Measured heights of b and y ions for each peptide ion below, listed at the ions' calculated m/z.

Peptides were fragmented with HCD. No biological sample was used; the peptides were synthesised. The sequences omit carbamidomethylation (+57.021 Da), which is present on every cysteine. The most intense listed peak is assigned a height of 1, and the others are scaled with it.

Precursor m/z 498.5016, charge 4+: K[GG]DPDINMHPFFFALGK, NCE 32
(147.113,0.22) <y1>
(204.134,0.55) <y2>
(317.218,0.26) <y3>
(358.172,0.78) <b2>
(388.255,0.32) <y4>
(455.225,0.06) <b3>
(463.760,0.15) <y8++>
(532.290,0.19) <y9++>
(535.324,0.18) <y5>
(545.278,0.20) <y14+++>
(570.252,0.54) <b4>
(654.832,0.25) <y11++>
(682.392,0.21) <y6>
(711.374,0.20) <y12++>
(728.838,0.09) <b11++>
(768.887,0.22) <y13++>
(817.413,0.12) <y14++>
(829.461,0.10) <y7>
(926.513,1.00) <y8>
(1063.572,0.09) <y9>

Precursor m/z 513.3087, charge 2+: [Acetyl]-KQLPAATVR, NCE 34
(171.113,0.10) <b1>
(175.119,0.05) <y1>
(299.171,0.10) <b2>
(307.685,0.08) <y6++>
(375.235,0.02) <y3>
(412.255,0.11) <b3>
(446.272,0.03) <y4>
(517.309,0.04) <y5>
(614.362,1.00) <y6>
(727.446,0.21) <y7>
(855.505,0.15) <y8>

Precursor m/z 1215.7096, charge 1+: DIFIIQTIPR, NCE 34
(175.119,0.18) <y1>
(229.118,0.19) <b2>
(272.172,0.60) <y2>
(376.187,1.00) <b3>
(385.256,0.15) <y3>
(486.303,0.11) <y4>
(489.271,0.89) <b4>
(602.355,0.31) <b5>
(614.362,0.07) <y5>
(727.446,0.04) <y6>
(730.413,0.02) <b6>
(831.461,0.07) <b7>
(840.530,0.02) <y7>
(1100.683,0.07) <y9>

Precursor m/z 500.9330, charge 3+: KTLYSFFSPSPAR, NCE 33
(172.108,0.03) <y3++>
(175.119,0.16) <y1>
(215.624,0.01) <y4++>
(230.150,0.01) <b2>
(246.156,0.02) <y2>
(264.150,0.40) <y5++>
(307.666,0.07) <y6++>
(343.209,0.32) <y3>
(430.241,0.27) <y4>
(487.753,0.02) <b8++>
(506.297,0.03) <b4>
(527.294,1.00) <y5>
(593.329,0.10) <b5>
(614.326,0.35) <y6>
(740.398,0.29) <b6>
(761.394,0.07) <y7>
(887.466,0.08) <b7>
(974.498,0.02) <b8>

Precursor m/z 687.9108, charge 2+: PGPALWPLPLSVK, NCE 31
(147.113,0.06) <y1>
(155.081,0.09) <b2>
(246.181,0.03) <y2>
(252.134,0.05) <b3>
(323.171,0.33) <b4>
(333.213,0.06) <y3>
(436.255,0.44) <b5>
(543.350,0.30) <y5>
(610.874,0.19) <y11++>
(622.335,0.32) <b6>
(639.384,0.03) <y12++>
(656.434,0.03) <y6>
(719.388,0.02) <b7>
(753.487,1.00) <y7>
(832.472,0.08) <b8>
(939.566,0.72) <y8>
(1052.650,0.22) <y9>
(1123.687,0.07) <y10>
(1129.641,0.03) <b11>
(1220.740,0.03) <y11>
(1228.709,0.01) <b12>
(1277.762,0.06) <y12>

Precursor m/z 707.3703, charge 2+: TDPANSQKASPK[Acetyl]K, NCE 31
(147.113,0.03) <y1>
(217.082,0.03) <b2>
(314.135,0.01) <b3>
(317.218,0.02) <y2>
(385.172,0.01) <b4>
(414.271,0.12) <y3>
(499.215,0.01) <b5>
(501.303,0.05) <y4>
(515.288,0.04) <y9++>
(550.807,0.03) <y10++>
(572.340,0.05) <y5>
(586.247,0.01) <b6>
(599.333,1.00) <y11++>
(656.846,0.03) <y12++>
(700.435,0.04) <y6>
(828.494,0.02) <y7>
(913.437,0.01) <b9>
(915.526,0.06) <y8>
(1000.469,0.04) <b10>
(1029.569,0.07) <y9>
(1100.606,0.03) <y10>
(1197.659,0.04) <y11>
(1267.628,0.01) <b12>

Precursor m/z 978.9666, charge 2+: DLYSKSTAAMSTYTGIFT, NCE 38
(120.066,0.08) <y1>
(229.118,0.67) <b2>
(267.134,1.00) <y2>
(392.182,0.49) <b3>
(469.235,0.16) <b9++>
(479.214,0.20) <b4>
(534.755,0.13) <b10++>
(578.271,0.04) <b11++>
(607.309,0.08) <b5>
(694.341,0.20) <b6>
(795.388,0.12) <b7>
(866.425,0.33) <b8>
(919.438,0.16) <b17++>
(937.463,0.64) <b9>
(1068.503,0.21) <b10>
(1155.535,0.07) <b11>

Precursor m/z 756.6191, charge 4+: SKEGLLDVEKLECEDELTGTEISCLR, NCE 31
(175.119,0.22) <y1>
(216.134,0.18) <b2>
(258.145,0.03) <b5++>
(268.136,0.05) <y4++>
(288.203,0.12) <y2>
(345.177,0.05) <b3>
(439.724,0.03) <y7++>
(448.234,0.22) <y3>
(515.282,0.10) <b5>
(535.266,1.00) <y4>
(606.845,0.03) <b11++>
(628.366,0.15) <b6>
(648.350,0.81) <y5>
(671.367,0.10) <b12++>
(697.005,0.04) <b18+++>
(697.335,0.03) <y12++>
(743.393,0.16) <b7>
(751.382,0.04) <b13++>
(777.392,0.55) <y6>
(815.903,0.12) <b14++>
(842.462,0.11) <b8>
(873.417,0.39) <b15++>
(878.440,0.19) <y7>
(935.461,0.46) <y8>
(937.938,0.49) <b16++>
(971.504,0.11) <b9>
(994.480,0.25) <b17++>
(1036.509,0.36) <y9>
(1045.004,0.17) <b18++>
(1073.515,0.04) <b19++>
(1188.560,0.04) <b21++>

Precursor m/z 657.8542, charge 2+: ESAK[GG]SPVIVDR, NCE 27
(175.119,0.07) <y1>
(217.082,0.03) <b2>
(290.146,0.12) <y2>
(389.214,0.21) <y3>
(502.298,0.16) <y4>
(514.298,0.18) <y8++>
(530.257,0.10) <b4>
(549.817,0.20) <y9++>
(593.333,0.08) <y10++>
(617.289,0.07) <b5>
(698.420,0.87) <y6>
(785.452,1.00) <y7>
(813.410,0.02) <b7>
(926.494,0.03) <b8>
(1025.563,0.02) <b9>
(1027.589,0.10) <y8>
(1098.627,0.04) <y9>